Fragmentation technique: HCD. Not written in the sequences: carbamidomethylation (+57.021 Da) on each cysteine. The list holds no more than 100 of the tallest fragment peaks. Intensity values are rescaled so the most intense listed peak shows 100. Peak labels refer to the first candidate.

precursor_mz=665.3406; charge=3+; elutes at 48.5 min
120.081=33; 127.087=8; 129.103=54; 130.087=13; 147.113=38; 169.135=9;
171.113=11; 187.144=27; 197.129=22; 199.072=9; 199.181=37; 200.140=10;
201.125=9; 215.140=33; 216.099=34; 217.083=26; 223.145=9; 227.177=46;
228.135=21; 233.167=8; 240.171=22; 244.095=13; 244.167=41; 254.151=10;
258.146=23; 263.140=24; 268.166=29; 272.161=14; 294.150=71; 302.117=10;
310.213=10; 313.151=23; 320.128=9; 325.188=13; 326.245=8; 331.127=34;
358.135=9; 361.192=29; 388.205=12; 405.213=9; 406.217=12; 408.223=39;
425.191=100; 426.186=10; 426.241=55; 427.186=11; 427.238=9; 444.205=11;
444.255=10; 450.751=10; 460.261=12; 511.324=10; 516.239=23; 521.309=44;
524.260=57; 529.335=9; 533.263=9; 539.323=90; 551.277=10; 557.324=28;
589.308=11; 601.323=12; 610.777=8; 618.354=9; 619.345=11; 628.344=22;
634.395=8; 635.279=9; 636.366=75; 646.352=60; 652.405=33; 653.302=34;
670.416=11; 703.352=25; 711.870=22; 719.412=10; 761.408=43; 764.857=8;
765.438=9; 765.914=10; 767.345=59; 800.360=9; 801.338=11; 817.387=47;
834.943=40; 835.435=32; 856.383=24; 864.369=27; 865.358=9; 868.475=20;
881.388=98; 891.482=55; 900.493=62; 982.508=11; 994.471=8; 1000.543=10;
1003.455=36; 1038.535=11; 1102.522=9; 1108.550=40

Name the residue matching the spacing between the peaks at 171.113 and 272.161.
Measured gap 101.048 versus residue mass 101.048: a match to threonine (T).

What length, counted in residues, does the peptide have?
18 residues in total.

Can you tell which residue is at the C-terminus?
That is lysine (K).

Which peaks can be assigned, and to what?
y1-18 (129.103), y1-17 (130.087), y1 (147.113), b2 (171.113), a3 (244.167), b3-18 (254.151), b3 (272.161), y2 (294.150), b4-18 (325.188), internal-SEN (331.127), internal-NNE (358.135), y3-64 (361.192), y3 (425.191), y4-64 (460.261), y4 (524.260), b6-18 (539.323), y5-64 (589.308), b7-18 (652.405), y5 (653.302), b7 (670.416), y6 (767.345), y7-64 (817.387), y7-17 (864.369), b9-18 (868.475), y7 (881.388), y8 (994.471), b10 (1000.543)

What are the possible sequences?
LGTATIISENLNNEVMM[Oxidation]K
Estimated probability: 0.95

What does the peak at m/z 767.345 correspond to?
The peak at m/z 767.345 is the ion y6, which here means the last 6 residues (NEVMMK), charge 1+.

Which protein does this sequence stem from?
Rab11 family-interacting protein 1 (RAB11FIP1, Q6WKZ4), residues 1194 to 1211.

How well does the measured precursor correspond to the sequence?
The error is +7.0 ppm relative to the theoretical m/z of 665.3359.